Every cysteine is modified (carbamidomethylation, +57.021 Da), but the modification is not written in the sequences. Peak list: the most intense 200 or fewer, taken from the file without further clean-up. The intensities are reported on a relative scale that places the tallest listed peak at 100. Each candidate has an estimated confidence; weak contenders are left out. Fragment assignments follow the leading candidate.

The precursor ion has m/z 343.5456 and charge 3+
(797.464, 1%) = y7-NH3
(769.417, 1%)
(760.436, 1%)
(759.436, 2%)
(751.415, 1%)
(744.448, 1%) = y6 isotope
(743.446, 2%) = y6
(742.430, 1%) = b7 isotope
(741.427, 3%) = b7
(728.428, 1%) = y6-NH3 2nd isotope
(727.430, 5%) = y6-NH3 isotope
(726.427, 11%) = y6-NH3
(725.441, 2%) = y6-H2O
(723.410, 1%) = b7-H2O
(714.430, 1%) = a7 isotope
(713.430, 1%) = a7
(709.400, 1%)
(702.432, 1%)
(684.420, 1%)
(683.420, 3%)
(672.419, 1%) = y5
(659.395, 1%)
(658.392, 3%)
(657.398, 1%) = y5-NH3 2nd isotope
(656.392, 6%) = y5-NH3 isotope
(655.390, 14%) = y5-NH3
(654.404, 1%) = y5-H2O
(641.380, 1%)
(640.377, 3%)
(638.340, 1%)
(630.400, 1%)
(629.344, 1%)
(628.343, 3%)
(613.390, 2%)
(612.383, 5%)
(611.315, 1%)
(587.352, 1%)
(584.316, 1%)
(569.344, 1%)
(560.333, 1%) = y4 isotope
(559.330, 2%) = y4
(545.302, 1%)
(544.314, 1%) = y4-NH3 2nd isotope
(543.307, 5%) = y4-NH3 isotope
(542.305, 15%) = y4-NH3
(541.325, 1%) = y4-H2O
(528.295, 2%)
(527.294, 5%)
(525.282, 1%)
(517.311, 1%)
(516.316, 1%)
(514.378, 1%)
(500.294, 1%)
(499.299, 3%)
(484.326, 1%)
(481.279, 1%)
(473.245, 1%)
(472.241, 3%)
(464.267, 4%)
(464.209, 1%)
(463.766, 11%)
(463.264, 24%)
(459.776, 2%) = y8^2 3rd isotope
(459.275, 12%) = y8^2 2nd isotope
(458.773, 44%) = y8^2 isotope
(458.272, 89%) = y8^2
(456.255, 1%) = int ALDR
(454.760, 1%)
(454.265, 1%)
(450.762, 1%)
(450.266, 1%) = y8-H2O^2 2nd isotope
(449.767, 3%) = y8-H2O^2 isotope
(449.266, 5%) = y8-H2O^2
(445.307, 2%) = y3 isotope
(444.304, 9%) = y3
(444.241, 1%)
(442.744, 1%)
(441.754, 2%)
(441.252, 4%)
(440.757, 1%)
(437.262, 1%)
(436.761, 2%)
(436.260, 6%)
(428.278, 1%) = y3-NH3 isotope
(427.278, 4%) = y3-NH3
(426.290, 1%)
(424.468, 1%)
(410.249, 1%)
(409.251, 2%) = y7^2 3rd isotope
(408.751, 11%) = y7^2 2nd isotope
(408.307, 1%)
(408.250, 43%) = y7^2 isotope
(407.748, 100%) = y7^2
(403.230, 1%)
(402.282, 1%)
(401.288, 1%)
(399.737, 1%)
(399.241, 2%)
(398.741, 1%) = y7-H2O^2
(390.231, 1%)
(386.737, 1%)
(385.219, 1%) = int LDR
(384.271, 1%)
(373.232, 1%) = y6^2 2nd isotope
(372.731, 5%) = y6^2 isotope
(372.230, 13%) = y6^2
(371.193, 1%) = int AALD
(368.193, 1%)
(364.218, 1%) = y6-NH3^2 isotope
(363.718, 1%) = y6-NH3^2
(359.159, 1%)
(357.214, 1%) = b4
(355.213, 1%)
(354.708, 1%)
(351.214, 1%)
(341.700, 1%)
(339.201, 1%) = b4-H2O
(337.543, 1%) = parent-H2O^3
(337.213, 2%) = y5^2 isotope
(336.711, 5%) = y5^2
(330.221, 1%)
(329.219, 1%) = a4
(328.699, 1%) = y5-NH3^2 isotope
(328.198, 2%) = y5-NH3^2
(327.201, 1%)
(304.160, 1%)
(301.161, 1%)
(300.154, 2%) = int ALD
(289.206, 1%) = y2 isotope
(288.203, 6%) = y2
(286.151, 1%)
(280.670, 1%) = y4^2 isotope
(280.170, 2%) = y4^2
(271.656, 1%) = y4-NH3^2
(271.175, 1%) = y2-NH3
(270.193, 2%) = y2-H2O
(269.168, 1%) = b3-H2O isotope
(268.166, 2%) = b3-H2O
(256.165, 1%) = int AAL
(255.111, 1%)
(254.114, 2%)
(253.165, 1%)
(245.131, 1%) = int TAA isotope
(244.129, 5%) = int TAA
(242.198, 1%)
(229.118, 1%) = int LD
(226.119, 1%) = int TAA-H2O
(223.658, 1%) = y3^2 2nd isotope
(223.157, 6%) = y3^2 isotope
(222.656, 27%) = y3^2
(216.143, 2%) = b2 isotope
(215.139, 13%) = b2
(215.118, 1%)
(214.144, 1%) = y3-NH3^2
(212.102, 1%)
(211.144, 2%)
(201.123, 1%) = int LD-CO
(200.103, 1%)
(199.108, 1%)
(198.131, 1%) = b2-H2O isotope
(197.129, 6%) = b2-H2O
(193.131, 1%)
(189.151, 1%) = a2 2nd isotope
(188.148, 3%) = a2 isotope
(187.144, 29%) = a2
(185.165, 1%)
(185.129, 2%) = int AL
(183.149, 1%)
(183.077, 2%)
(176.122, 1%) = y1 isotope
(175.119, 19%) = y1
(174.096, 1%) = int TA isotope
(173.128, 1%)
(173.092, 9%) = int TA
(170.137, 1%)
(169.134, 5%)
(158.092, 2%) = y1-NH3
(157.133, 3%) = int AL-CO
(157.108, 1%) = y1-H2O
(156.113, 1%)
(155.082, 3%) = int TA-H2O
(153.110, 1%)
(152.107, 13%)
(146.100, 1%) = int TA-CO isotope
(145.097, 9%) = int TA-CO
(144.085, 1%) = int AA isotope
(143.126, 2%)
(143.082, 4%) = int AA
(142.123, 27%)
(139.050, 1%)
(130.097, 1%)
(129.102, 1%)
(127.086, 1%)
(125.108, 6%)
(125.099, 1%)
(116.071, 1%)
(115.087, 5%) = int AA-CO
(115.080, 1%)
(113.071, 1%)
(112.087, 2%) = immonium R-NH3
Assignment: LTAALDRLR - confident
Modifications: none
Calculated mass: 1027.6138 Da
Precursor error: +1.1 ppm
Intensity explained: 77%
Protein's organism: Homo sapiens
Neutral mass: 1027.615 Da
Order taken from the database: none

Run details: Organism: Homo sapiens. Protein cleavage by trypsin. Fragmentation mode: HCD.